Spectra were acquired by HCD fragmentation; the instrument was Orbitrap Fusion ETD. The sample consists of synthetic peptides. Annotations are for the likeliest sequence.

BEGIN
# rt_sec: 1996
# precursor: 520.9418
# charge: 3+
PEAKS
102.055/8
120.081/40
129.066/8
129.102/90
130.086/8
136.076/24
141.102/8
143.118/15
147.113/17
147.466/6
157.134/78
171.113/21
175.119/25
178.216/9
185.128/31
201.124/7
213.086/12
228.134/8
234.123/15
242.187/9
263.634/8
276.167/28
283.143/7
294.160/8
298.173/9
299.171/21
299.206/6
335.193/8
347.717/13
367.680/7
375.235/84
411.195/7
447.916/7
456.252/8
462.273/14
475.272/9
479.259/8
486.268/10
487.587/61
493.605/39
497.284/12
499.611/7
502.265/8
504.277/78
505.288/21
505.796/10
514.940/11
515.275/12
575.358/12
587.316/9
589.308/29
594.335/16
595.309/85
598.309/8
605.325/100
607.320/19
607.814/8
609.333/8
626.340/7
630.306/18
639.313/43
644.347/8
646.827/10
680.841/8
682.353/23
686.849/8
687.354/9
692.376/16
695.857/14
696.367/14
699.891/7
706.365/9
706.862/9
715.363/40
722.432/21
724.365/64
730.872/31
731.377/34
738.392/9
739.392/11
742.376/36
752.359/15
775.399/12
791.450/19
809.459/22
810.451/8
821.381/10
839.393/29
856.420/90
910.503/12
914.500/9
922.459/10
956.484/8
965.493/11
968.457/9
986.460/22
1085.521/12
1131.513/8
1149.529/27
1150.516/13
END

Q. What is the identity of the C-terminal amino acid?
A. Arginine, written R.

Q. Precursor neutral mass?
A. Neutral mass: 1559.804 Da; formula: (m/z − 1.00728) × 3.

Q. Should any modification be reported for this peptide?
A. Yes, the following: oxidation on M8.

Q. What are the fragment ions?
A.
175.119	y1 +R
276.167	y2 +T
375.235	y3 +V
504.277	y4 +E
605.325	y5 +T
752.359	y6 +M(+15.99)
839.393	y7 +S
986.460	y8 +F
1149.529	y9 +Y
639.313	y10++ +K
695.857	y11++ +I
724.365	y12++ +G
171.113	b2 +LG
575.358	b5 +IKY
809.459	b7 +FS
956.484	b8 +M(+15.99)
486.268	y4-H2O
587.316	y5-H2O
294.160	y5-H2O++
367.680	y6-H2O++
775.399	y7-CH4SO
821.381	y7-H2O
411.195	y7-H2O++
922.459	y8-CH4SO
968.457	y8-H2O
1085.521	y9-CH4SO
1131.513	y9-H2O
607.320	y10-CH4SO++
630.306	y10-H2O++
686.849	y11-H2O++
692.376	y12-CH4SO++
715.363	y12-H2O++
791.450	b7-H2O
143.118	a2
499.611	precursor-CH4SO+++
514.940	precursor-H2O+++
201.124	internal VT
242.187	internal IK
299.206	internal GIK
462.273	internal GIKY
102.055	imm. E
120.081	imm. F
136.076	imm. Y
505.288	y4 M+1
515.275	precursor-H2O+++ M+1
607.814	y10-CH4SO++ M+1
687.354	y11-H2O++ M+1
696.367	y11++ M+1
810.451	b7 M+1
1150.516	y9 M+1

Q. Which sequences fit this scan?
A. {"LGIKYFSM(+15.99)TEVTR": "confident"}

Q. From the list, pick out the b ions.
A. b2, b5, b7 and b8.

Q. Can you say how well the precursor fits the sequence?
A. Using the theoretical m/z of 520.9412, one obtains an error of +1.2 ppm.

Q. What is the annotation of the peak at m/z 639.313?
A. The peak at m/z 639.313 belongs to y10++, i.e. the last 10 residues (KYFSMTEVTR), charge 2+.